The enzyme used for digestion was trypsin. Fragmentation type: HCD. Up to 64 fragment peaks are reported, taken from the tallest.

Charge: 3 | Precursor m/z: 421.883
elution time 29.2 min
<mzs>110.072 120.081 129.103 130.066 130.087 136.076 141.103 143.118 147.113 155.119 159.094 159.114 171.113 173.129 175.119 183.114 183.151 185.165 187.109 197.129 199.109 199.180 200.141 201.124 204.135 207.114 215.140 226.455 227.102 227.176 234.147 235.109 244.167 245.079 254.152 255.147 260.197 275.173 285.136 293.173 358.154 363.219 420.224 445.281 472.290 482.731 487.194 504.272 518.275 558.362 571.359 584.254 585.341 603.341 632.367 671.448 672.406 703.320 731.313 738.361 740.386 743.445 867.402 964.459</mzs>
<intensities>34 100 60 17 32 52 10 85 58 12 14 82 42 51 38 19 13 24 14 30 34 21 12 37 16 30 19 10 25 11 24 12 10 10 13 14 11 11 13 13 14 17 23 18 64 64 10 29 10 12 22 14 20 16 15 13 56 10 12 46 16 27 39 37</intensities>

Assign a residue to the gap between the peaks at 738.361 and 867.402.
The residue matching the gap of 129.041 is glutamate (E), residue mass 129.043.

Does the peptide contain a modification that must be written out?
Negative.

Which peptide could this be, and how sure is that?
ISVPEGYHFSK
Conf.: secure

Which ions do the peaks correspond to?
imm. F: 120.081
y8^2: 482.731
y1-H2O: 129.103
y1: 147.113
imm. Y: 136.076
a2: 173.129
y6: 738.361
y7: 867.402
y8: 964.459
b2: 201.124
imm. H: 110.072
y1-NH3: 130.087
y2: 234.147
b2-H2O: 183.114
internal GYH: 358.154
internal PEGYHF: 731.313
internal EGYH: 487.194
y4: 518.275

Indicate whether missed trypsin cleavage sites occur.
No missed cleavages.

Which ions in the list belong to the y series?
y1, y2, y4, y6, y7 and y8.

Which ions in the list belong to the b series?
b2.